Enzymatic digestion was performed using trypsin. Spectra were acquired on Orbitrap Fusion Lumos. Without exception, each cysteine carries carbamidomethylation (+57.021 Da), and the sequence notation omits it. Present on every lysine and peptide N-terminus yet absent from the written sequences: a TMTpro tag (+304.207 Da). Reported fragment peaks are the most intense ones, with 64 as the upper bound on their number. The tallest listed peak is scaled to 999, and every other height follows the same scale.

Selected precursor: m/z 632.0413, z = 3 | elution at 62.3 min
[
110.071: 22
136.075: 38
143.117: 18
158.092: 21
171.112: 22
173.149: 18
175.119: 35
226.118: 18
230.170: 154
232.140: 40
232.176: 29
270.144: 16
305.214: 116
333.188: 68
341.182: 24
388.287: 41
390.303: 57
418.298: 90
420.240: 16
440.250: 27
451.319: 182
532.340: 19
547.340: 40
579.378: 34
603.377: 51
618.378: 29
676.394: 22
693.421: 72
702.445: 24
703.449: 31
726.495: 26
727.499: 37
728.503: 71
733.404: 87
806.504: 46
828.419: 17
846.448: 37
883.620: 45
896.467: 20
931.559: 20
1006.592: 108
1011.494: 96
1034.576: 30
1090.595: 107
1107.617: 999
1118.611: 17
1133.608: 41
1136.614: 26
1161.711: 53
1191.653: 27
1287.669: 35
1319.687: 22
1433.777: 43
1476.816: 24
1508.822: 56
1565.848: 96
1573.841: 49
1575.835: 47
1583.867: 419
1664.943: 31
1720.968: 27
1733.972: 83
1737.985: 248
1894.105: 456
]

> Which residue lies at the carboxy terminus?
Lysine, written K.

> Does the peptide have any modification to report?
Negative.

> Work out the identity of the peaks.
451.319 [y1+]; 883.620 [y2+]; 1161.711 [y4+]; 1476.816 [y7+]; 418.298 [b1+]; 547.340 [b2+]; 618.378 [b3+]; 733.404 [b4+]; 896.467 [b5+]; 1011.494 [b6+]; 390.303 [a1+]; 1894.105 [p+]; 136.075 [Y immonium]; 305.214 [whole tag]

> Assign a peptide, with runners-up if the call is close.
LEADYDKK
Match confidence: 0.99
Other contenders: none found

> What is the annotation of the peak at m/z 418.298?
The ion b1+ accounts for m/z 418.298: the first residue (L), charge 1+.